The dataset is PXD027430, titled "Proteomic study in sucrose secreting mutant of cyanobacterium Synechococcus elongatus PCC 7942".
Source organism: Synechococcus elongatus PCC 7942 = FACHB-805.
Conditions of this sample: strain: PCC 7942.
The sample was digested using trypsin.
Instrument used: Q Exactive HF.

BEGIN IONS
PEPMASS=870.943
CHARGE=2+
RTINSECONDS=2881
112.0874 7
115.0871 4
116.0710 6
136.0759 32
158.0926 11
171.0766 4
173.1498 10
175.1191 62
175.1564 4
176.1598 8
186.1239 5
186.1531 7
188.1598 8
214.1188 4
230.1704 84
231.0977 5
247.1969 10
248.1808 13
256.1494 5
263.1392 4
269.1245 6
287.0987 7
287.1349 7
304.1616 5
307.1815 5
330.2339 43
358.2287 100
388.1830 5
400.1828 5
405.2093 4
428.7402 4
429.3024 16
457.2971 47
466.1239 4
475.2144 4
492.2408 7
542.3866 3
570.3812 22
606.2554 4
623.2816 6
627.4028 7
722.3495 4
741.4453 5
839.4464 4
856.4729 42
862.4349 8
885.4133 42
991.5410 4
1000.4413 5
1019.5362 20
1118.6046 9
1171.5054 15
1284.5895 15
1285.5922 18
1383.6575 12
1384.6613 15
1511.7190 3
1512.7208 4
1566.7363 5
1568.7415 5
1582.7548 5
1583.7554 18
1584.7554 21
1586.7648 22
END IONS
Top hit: [+229.1629]-QVLGNDYVMSTER - high
Formula: C71[13C]4H122N19[15N]O25S | Monoisotopic mass: 1739.8715 Da | Matched intensity: 79% | Protein: Phycobilisome rod linker polypeptide (Synpcc7942_1049, Q31PE0) | Protein's organism: Synechococcus elongatus | Stretches of unproven order: none
Peak labels: 358.23 -> b1, 230.17 -> intact tag, 175.12 -> y1, 457.30 -> b2, 330.23 -> a1, 885.41 -> y7, 856.47 -> b6, 136.08 -> Y immonium, 570.38 -> b3, 1019.54 -> b7, 1285.59 -> y11 13C, 429.30 -> a2, 1171.51 -> y10, 1284.59 -> y11, 1384.66 -> y12 13C, 1383.66 -> y12, 158.09 -> y1-NH3, 1118.60 -> b8, 862.43 -> prec-NH3²⁺, 492.24 -> y4, 287.10 -> internal GND, 627.40 -> b4, 112.09 -> R-NH3 immonium, 287.13 -> y2-NH3, 623.28 -> y5, 741.45 -> b5, 231.10 -> internal TE, 304.16 -> y2, 400.18 -> internal LGND, 1000.44 -> y8, 388.18 -> y3-NH3, 606.26 -> y5-NH3, 405.21 -> y3, 722.35 -> y6, 991.54 -> a7, 475.21 -> y4-NH3, 839.45 -> b6-NH3, 263.14 -> internal YV, 542.39 -> a3